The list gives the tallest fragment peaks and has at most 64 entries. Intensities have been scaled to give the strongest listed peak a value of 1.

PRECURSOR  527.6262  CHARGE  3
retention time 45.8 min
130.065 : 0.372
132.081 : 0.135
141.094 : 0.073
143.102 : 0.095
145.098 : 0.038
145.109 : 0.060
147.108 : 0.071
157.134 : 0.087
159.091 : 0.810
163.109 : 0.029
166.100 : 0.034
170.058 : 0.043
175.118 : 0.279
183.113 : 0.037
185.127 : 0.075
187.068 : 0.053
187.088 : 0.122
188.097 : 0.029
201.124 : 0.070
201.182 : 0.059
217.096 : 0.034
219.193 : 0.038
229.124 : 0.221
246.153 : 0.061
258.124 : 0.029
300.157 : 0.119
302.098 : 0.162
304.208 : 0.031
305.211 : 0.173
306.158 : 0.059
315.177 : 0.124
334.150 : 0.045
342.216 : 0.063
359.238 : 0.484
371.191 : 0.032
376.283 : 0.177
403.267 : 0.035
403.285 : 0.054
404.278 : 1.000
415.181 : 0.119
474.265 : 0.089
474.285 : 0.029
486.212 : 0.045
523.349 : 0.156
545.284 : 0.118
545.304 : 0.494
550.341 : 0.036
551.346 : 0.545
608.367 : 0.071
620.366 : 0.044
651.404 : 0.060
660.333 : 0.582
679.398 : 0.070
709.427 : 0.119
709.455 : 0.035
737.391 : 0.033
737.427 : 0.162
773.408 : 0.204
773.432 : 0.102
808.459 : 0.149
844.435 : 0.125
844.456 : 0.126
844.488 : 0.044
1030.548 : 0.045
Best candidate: (itraq8)-VFWALDADLAR - 99%
Mods: an iTRAQ 8-plex tag on the N-terminus
Elemental formula: C67[13C]7H113N18[15N]O19
Monoisotopic mass: 1579.8665 Da
Mass error: -6.2 ppm
Matched intensity: 72%
Cleavages seen: 10 of 10
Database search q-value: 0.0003
Protein match: A-type ATP synthase subunit A (atpA, A0A097QSG0)
Residues: 410-420
Precursor neutral mass: 1579.857 Da
Residues the ladder does not order: none
Fragment ions: 157.134 -> int. AL-CO | 159.091 -> imm W | 175.118 -> y1 | 185.127 -> int. AL | 187.068 -> int. DA | 229.124 -> y4-NH3++ | 246.153 -> y2 | 258.124 -> int. WA | 302.098 -> int. DAD | 305.211 -> intact tag | 306.158 -> int. FW-CO | 334.150 -> int. FW | 342.216 -> y3-NH3 | 359.238 -> y3 | 371.191 -> int. ALDA | 376.283 -> a1 | 404.278 -> b1 | 415.181 -> int. LDAD | 474.265 -> y4 | 523.349 -> a2 | 545.304 -> y5 | 551.346 -> b2 | 660.333 -> y6 | 709.427 -> a3 | 737.427 -> b3 | 773.408 -> y7 | 808.459 -> b4 | 844.456 -> y8

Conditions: Species sampled: Thermococcus eurythermalis. Conditions of this sample: strain: A501; material: cells; medium: Thermococcales rich medium; genome: CP008887-CP008888. Enzymatic digestion was performed using trypsin. What were the spectra measured on? TripleTOF 5600.